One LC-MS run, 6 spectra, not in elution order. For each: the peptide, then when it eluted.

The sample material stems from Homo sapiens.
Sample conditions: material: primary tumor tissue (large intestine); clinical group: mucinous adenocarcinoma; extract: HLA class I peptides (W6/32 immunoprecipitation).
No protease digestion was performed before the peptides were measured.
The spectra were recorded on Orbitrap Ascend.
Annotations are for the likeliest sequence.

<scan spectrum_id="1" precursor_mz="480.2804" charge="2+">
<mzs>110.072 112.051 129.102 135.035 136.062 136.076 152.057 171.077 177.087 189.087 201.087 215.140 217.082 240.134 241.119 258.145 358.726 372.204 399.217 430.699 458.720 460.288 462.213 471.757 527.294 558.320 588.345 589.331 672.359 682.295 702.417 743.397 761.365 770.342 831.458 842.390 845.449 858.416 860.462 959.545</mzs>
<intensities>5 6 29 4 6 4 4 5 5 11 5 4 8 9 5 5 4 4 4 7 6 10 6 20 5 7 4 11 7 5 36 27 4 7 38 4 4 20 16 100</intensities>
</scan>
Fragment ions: [(460.288, "y4"), (589.331, "y5"), (702.417, "y6"), (831.458, "y7"), (258.145, "b2"), (372.204, "b6 2+"), (240.134, "b2-H2O"), (241.119, "b2-NH3")]
Suggested sequence: KEIESRVV - 99%
RT: 26.1 min

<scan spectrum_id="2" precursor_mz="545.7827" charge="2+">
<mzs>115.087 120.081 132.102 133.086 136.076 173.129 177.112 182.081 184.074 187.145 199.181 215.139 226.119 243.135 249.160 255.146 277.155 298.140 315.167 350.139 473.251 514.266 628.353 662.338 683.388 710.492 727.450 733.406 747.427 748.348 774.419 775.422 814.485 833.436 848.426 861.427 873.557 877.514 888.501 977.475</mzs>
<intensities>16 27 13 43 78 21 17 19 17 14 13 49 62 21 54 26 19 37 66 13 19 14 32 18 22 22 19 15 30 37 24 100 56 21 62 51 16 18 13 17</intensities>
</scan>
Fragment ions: [(255.146, "y2"), (473.251, "y4"), (733.406, "y6"), (848.426, "y7"), (977.475, "y8"), (243.135, "b2"), (215.139, "a2"), (120.081, "Imm-F")]
Suggested sequence: LEDFIFAHV - 99%
RT: 107.4 min

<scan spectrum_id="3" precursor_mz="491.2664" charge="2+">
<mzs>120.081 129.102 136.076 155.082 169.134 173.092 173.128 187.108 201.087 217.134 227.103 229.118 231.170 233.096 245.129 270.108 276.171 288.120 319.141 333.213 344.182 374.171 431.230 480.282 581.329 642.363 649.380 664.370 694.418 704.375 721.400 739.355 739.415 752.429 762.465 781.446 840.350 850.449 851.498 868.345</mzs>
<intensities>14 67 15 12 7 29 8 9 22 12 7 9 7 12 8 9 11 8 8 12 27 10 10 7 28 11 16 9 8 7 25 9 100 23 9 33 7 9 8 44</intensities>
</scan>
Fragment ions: [(333.213, "y3"), (480.282, "y4"), (581.329, "y5"), (694.418, "y6"), (781.446, "y7"), (201.087, "b2"), (288.120, "b3"), (187.108, "y2-H2O"), (270.108, "b3-H2O"), (173.092, "a2"), (120.081, "Imm-F")]
Suggested sequence: AESITFKSV - 99%
RT: 60.9 min

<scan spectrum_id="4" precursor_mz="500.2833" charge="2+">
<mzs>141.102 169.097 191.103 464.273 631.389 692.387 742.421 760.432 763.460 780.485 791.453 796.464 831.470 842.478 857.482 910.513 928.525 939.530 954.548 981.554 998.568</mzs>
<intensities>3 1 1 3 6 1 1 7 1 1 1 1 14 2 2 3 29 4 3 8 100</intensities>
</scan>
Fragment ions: [(631.389, "y6"), (760.432, "y7"), (831.470, "y8"), (928.525, "y9"), (169.097, "b2"), (910.513, "b9"), (742.421, "y7-H2O"), (692.387, "b7-H2O"), (141.102, "a2")]
Suggested sequence: APAEGKRLSA - 99%
RT: 16.9 min

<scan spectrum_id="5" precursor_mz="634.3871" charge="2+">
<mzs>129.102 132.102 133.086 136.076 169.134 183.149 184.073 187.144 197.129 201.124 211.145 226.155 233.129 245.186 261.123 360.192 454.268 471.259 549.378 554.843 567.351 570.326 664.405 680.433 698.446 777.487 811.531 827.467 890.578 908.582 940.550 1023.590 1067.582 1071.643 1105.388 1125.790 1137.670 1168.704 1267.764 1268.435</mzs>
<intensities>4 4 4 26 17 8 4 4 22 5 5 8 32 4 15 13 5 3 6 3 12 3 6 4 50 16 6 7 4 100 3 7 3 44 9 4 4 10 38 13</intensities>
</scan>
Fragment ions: [(132.102, "y1"), (245.186, "y2"), (698.446, "y6"), (811.531, "y7"), (908.582, "y8"), (1071.643, "y9"), (1168.704, "y10"), (197.129, "b2"), (360.192, "b3"), (570.326, "b5"), (1023.590, "b9"), (680.433, "y6-H2O"), (890.578, "y8-H2O"), (169.134, "a2"), (1267.764, "precursor"), (183.149, "int PL-CO"), (211.145, "int PL"), (226.155, "int PK"), (233.129, "int PY-CO"), (261.123, "int PY"), (454.268, "int PKID"), (471.259, "int PYPL"), (549.378, "int PLPKI"), (567.351, "int PKIDL"), (664.405, "int PLPKID"), (136.076, "Imm-Y")]
Suggested sequence: VPYPLPKIDLI - 99%
RT: 112.5 min

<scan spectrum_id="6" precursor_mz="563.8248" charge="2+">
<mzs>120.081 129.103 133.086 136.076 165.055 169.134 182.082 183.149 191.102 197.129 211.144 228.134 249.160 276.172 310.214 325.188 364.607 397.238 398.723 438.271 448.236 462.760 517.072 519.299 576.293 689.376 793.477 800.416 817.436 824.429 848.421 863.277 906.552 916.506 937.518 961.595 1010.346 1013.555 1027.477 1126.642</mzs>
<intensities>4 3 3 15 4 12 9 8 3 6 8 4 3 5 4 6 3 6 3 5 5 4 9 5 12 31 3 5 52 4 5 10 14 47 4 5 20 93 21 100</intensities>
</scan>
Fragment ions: [(448.236, "y4"), (576.293, "y5"), (689.376, "y6"), (817.436, "y7"), (916.506, "y8"), (1013.555, "y9"), (211.144, "b2"), (310.214, "b3"), (438.271, "b4"), (906.552, "b8"), (519.299, "b9 2+"), (800.416, "y7-NH3"), (183.149, "a2"), (1126.642, "precursor"), (169.134, "int PV-CO"), (197.129, "int PV"), (228.134, "int VQ"), (325.188, "int PVQ")]
Suggested sequence: LPVQLQRAMA - 99%
RT: 67.6 min